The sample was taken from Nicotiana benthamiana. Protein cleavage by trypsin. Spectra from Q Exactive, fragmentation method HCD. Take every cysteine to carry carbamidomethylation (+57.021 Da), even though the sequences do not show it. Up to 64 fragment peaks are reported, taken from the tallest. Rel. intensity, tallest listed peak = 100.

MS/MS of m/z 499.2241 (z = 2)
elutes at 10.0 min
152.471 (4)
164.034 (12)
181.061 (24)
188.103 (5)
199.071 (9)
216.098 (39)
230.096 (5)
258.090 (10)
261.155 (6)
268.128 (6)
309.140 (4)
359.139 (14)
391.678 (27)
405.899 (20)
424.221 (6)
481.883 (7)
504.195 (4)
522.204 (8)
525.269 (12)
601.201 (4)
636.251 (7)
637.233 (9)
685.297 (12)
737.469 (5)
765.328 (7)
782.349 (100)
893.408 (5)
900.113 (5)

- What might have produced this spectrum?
  1. SQPCTYNK (99%)

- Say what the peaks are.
  782.349 is y6, 216.098 is b2, 391.678 is y6²⁺, 359.139 is int(PCT), 685.297 is y5, 525.269 is y4, 258.090 is int(PC), 199.071 is b2-NH3, 522.204 is int(PCTY), 765.328 is y6-NH3, 424.221 is y3, 261.155 is y2, 230.096 is int(PC-CO), 188.103 is a2

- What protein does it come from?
  H(+)-exporting diphosphatase (LOC104216758, A0A1U7VAX0, Nicotiana sylvestris), residues 124 to 131 (other genes whose proteins hold it: 6).

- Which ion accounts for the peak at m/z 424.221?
  m/z 424.221 is due to y3, that is, the last 3 residues (YNK), charge 1+.

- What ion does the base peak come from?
  The ion at m/z 782.349 is y6, corresponding to the last 6 residues (PCTYNK), charge 1+.